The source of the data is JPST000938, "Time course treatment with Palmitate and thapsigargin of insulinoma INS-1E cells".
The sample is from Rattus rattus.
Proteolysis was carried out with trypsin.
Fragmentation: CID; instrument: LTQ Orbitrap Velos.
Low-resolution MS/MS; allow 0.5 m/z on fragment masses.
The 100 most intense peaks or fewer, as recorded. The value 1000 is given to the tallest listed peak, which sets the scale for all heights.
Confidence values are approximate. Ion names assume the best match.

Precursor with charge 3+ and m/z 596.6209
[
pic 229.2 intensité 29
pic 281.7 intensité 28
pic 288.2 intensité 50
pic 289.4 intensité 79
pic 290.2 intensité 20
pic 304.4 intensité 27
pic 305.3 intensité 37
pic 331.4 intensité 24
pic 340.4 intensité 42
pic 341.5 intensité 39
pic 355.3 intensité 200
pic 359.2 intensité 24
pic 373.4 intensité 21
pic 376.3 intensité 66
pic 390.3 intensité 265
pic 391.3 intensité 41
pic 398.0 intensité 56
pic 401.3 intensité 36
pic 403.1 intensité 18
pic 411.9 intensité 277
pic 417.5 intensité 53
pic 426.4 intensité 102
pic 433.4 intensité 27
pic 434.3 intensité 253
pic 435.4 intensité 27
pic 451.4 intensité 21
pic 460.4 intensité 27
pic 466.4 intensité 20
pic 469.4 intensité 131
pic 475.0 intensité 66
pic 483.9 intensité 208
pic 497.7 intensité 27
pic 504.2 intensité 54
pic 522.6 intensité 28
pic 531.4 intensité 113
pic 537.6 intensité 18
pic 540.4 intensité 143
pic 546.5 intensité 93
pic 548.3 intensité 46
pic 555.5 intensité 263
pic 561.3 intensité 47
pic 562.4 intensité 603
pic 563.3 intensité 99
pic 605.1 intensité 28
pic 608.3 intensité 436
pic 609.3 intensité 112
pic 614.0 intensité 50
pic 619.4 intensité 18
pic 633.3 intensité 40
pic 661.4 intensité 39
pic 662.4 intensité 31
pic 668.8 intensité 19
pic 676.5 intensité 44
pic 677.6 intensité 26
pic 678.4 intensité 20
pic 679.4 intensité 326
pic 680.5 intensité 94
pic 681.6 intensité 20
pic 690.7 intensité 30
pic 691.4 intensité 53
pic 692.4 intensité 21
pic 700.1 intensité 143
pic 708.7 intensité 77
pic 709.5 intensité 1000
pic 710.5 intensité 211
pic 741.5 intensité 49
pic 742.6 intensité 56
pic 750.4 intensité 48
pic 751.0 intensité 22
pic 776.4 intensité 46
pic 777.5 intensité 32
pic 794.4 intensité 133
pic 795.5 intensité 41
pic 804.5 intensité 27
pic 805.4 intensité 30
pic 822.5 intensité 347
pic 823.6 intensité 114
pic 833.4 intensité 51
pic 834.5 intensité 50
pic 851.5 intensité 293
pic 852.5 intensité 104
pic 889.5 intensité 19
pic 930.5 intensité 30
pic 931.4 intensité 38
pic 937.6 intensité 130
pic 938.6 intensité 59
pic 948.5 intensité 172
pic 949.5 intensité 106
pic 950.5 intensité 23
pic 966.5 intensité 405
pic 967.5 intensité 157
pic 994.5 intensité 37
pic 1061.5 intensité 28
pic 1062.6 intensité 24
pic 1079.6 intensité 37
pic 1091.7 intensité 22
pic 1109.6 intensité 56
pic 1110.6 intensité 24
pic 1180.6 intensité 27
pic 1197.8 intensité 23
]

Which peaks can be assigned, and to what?
mz,ion
289.4,y2
390.3,y3
608.3,y4
679.4,y5
794.4,y6
851.5,y7
426.4,y7^2
966.5,y8
483.9,y8^2
1079.6,y9
540.4,y9^2
614.0,y10^2
434.3,b1
562.4,b2
709.5,b3
355.3,b3^2
822.5,b4
411.9,b4^2
937.6,b5
469.4,b5^2
994.5,b6
1109.6,b7
555.5,b7^2
1180.6,b8
700.1,b9^2
661.4,y5-H2O
948.5,y8-H2O
531.4,y9-H2O^2
804.5,b4-H2O
546.5,b7-H2O^2
391.3,y3 iso1
435.4,b1 iso1
563.3,b2 iso1
609.3,y4 iso1
680.5,y5 iso1
710.5,b3 iso1
795.5,y6 iso1
823.6,b4 iso1
852.5,y7 iso1
938.6,b5 iso1
949.5,y8-H2O iso1
967.5,y8 iso1
1110.6,b7 iso1

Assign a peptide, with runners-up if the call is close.
(itraq8)-EQFLDGDAW(diox)TNR - 90%